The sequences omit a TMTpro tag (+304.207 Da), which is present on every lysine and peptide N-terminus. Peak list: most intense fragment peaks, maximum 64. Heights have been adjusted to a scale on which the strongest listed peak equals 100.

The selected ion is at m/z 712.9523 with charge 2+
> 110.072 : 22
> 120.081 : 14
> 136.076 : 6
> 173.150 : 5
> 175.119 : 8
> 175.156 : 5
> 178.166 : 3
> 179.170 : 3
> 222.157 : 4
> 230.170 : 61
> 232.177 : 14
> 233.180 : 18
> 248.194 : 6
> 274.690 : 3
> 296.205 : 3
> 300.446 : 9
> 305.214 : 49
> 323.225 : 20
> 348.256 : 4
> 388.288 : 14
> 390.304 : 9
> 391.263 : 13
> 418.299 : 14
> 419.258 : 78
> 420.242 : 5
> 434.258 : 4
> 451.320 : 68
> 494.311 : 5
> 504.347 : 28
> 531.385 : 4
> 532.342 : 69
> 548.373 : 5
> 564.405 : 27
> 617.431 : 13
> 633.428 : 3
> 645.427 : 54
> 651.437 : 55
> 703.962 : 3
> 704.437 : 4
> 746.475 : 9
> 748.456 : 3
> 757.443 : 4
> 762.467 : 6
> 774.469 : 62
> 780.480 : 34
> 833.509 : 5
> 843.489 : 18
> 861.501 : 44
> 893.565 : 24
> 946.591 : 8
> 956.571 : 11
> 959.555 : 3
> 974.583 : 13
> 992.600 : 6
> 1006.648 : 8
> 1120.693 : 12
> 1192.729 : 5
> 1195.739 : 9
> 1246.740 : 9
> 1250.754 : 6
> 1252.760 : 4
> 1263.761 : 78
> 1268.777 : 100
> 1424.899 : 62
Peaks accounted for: y1 +K at 451.320, y2 +L at 564.405, y3 +S at 651.437, y4 +E at 780.480, y5 +L at 893.565, y6 +L at 1006.648, b1 +N at 419.258, b2 +L at 532.342, b3 +L at 645.427, b4 +E at 774.469, b5 +S at 861.501, b6 +L at 974.583, y3-H2O at 633.428, y4-H2O at 762.467, b4-NH3 at 757.443, b5-H2O at 843.489, b6-H2O at 956.571, a1 at 391.263, a2 at 504.347, a3 at 617.431, a4 at 746.475, a5 at 833.509, a6 at 946.591, precursor-NH3++ at 704.437, precursor at 1424.899, whole tag at 305.214
Peptide: NLLESLK [very strong]
Mods: only the fixed ones | Molecular formula: C52[13C]14H115N11[15N]4O18 | Calculated mass: 1423.8896 Da | Precursor mass error: +0.3 ppm | Matched intensity: 60% | Backbone bonds with an ion: 6 of 6 | Protein match: Poly(A) RNA polymerase, mitochondrial (MTPAP, Q9NVV4) | Protein's organism: Homo sapiens | Neutral mass: 1423.890 Da | Order taken from the database: none

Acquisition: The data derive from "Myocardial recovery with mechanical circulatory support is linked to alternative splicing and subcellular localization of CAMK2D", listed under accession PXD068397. The sample is from Homo sapiens. Proteins were cut into peptides with trypsin. The instrument was Q Exactive HF-X. Fragments with a clear isotope pattern were recalculated as singly charged ions.